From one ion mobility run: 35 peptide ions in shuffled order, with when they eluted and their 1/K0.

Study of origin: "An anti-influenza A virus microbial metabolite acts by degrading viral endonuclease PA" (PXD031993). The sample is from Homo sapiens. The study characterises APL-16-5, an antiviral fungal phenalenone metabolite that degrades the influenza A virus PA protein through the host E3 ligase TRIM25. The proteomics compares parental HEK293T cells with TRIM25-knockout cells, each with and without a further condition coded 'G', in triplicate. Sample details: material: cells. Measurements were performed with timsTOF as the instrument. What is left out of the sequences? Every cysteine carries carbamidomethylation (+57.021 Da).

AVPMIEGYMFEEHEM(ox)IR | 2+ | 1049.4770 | 61.0 min | 1.254
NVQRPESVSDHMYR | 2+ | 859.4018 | 12.9 min | 1.080
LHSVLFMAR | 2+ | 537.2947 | 38.4 min | 0.883
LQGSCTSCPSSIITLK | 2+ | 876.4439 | 43.9 min | 1.107
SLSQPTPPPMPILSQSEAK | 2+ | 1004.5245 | 57.7 min | 1.207
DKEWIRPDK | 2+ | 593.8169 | 12.0 min | 0.920
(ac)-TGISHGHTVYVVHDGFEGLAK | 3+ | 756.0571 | 39.8 min | 1.030
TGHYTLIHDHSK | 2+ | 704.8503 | 7.3 min | 1.013
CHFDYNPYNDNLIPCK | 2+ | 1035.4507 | 46.8 min | 1.188
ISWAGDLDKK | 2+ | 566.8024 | 27.8 min | 0.924
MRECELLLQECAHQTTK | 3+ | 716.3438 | 28.0 min | 0.967
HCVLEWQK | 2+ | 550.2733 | 24.3 min | 0.880
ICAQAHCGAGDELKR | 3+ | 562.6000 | 8.1 min | 0.848
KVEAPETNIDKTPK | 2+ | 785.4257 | 10.8 min | 1.088
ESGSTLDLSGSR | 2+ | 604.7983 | 19.8 min | 0.912
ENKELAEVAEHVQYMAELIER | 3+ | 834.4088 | 82.5 min | 0.984
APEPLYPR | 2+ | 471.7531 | 23.6 min | 0.819
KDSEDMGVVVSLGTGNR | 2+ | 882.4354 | 39.2 min | 1.087
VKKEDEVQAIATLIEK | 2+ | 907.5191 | 51.8 min | 1.154
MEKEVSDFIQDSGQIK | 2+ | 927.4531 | 42.8 min | 1.141
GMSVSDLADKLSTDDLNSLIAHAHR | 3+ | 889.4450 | 70.1 min | 1.087
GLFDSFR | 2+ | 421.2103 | 54.2 min | 0.790
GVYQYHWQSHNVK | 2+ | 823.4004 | 17.8 min | 1.115
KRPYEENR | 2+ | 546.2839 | 6.0 min | 0.862
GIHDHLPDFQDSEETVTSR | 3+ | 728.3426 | 35.6 min | 0.919
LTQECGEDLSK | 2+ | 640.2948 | 11.3 min | 0.960
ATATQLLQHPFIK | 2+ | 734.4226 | 46.6 min | 1.058
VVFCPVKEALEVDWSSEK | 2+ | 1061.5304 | 65.1 min | 1.247
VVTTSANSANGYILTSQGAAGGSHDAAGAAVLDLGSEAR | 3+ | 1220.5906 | 58.2 min | 1.230
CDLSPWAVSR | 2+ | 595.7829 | 42.5 min | 0.900
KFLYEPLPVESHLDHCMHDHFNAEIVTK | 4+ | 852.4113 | 51.4 min | 1.066
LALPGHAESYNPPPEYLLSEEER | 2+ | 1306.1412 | 57.0 min | 1.328
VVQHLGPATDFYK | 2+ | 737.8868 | 32.9 min | 1.033
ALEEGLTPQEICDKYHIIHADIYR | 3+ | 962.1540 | 55.2 min | 1.112
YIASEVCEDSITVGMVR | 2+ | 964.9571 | 54.8 min | 1.162